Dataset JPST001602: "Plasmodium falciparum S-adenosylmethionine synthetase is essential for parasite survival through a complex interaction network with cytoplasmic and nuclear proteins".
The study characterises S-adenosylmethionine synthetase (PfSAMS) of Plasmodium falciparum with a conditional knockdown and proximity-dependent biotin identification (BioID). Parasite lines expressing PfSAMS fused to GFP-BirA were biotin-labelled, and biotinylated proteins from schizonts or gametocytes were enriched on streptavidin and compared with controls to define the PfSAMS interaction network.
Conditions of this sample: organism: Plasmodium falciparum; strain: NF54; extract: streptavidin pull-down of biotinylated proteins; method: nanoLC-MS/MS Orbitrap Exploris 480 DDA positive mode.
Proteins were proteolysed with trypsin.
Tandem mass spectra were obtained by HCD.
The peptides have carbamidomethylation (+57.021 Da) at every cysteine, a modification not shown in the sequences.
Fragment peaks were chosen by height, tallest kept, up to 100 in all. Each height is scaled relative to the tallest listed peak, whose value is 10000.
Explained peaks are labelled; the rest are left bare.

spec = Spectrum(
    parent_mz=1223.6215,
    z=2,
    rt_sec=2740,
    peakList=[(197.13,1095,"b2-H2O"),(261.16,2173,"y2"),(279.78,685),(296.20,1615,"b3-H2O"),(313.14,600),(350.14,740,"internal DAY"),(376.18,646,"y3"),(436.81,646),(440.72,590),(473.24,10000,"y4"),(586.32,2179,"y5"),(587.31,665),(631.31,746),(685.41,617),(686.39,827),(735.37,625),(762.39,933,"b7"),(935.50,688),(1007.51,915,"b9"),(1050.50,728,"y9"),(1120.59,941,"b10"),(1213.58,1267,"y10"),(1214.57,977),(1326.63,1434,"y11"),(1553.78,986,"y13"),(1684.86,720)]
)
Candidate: ITVVDAYMNIIYDSYVIPDNK 0.99
Chemical formula: C112H172N24O35S
Intensity explained: 75%
Backbone bonds with an ion: 10 of 20
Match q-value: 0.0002
Precursor neutral mass: 2445.228 Da
Residues whose order the peaks leave open: I1-Y7, D13-V16, N20-K21